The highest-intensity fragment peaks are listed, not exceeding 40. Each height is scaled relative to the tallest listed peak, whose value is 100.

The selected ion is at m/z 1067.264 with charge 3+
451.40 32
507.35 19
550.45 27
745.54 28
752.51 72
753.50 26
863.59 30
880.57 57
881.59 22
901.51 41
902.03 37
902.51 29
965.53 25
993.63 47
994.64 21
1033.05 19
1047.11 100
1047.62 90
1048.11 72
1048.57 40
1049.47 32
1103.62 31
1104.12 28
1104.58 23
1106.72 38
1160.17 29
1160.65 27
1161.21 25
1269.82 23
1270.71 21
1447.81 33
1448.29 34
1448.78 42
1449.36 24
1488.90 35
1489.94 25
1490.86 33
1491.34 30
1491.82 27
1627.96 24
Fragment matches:
1047.11 → b16(2+)
752.51 → y4
880.57 → y5
993.63 → y6
901.51 → b14(2+)
1106.72 → y7
1488.90 → b11
451.40 → y1
1103.62 → b17(2+)
863.59 → y5-17
1160.17 → b18(2+)
745.54 → b4
550.45 → y2
753.50 → y4+i
965.53 → b15(2+)
1489.94 → b11+i
1269.82 → y8
881.59 → y5+i
994.64 → y6+i
1270.71 → y8+i
First choice: (itraq8)-IITITGTQDQIQNAQYLLQN(deam)SVK(itraq8) via the M+1 peak
Certainty: 85%
Also possible: another sequence or form (15%)
Chemical formula: C127[13C]14H236N36[15N]2O45
Explained intensity: 51%
Cleavages seen: 10 of 22
Observed mass: 3198.770 Da (M+1 peak)

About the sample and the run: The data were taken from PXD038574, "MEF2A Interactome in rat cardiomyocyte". Organism(s): Rattus norvegicus. The sample: strain: Sprague Dawley; material: primary neonatal cardiomyocytes; treatment: anti-Flag immunoprecipitation; medium: DMEM/F12 with 10% fetal bovine serum; mixed conditions: 3 Flag-MEF2A transfected and 3 non-transfected control IPs. Digestion was done with trypsin. The peptide ions were fragmented by CID; the mass spectrometer was Orbitrap Fusion. Fragment masses are of low resolution, good to about 0.5 m/z.